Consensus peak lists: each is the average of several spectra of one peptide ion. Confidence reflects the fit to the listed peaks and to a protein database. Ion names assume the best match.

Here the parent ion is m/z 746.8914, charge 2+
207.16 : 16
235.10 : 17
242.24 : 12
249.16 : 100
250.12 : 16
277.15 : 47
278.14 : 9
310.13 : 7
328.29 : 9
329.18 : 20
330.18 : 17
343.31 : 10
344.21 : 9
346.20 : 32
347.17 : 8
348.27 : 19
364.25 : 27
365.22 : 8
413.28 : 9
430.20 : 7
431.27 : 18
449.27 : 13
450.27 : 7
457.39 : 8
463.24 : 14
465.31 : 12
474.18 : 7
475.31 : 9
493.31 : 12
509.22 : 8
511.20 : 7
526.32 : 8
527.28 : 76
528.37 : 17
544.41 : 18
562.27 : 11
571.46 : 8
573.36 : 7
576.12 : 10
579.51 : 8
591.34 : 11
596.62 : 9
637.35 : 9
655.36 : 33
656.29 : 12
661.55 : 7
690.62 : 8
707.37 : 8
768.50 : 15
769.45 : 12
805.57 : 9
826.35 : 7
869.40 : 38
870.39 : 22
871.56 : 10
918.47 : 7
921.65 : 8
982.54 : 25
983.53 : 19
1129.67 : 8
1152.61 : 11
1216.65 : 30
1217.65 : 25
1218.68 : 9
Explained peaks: 249.16 = a_2, 277.15 = b_2, 329.18 = y_2, 346.20 = b_3-H2O, 364.25 = b_3, 365.22 = b_3 13C, 430.20 = y_3, 493.31 = b_4-H2O, 509.22 = y_4-H2O, 511.20 = b_4, 527.28 = y_4, 528.37 = y_4 13C, 637.35 = y_5-H2O, 655.36 = y_5, 656.29 = y_5 13C, 707.37 = b_6-H2O, 768.50 = y_6, 869.40 = y_7, 870.39 = y_7 13C, 982.54 = y_8, 983.53 = y_8 13C, 1129.67 = y_9, 1216.65 = y_10, 1217.65 = y_10 13C
ID: YLSFLTLKPTM[Oxidation]Y
P(correct): 0.99
Modified residues: oxidation on M11
Intensity explained: 59%
Cleavages seen: 9 of 11

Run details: Origin (species): Escherichia coli. Fragmentation type: HCD. The fragment scans are low resolution (about ±0.5 m/z).